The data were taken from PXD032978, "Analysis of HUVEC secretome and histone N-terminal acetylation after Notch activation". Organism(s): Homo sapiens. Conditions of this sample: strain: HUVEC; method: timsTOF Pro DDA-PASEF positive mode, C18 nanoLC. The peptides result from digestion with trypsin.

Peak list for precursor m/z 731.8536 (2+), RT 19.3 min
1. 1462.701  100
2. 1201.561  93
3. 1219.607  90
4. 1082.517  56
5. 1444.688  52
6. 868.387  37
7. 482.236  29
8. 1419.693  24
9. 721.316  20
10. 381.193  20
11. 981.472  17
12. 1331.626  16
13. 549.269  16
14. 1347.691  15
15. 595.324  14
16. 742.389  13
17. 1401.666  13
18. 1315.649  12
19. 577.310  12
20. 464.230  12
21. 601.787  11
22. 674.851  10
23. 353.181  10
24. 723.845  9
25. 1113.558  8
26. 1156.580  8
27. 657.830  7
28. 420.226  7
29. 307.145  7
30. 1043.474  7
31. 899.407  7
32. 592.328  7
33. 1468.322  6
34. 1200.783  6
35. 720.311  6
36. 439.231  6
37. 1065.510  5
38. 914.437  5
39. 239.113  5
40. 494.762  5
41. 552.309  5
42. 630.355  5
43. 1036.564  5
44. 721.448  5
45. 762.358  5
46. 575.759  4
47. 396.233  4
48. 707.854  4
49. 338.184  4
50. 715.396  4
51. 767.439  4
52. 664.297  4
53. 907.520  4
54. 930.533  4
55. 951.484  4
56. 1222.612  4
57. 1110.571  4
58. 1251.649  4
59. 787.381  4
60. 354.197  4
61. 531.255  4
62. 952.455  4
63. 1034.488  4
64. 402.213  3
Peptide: THTGEKPYEC(cam)IK
Estimated probability: 0.90
Mass error: +0.3 ppm
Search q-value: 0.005
Source protein: Zinc finger protein 670 (ZNF670, Q9BS34)
Residues: 274-285
Taxon: Homo sapiens
Neutral mass: 1461.693 Da
Ions assigned:
* 420.23 = y3
* 549.27 = y4
* 239.11 = b2
* 914.44 = b8
* 1043.47 = b9
* 402.21 = y3-H2O
* 531.26 = y4-H2O
* 1462.70 = p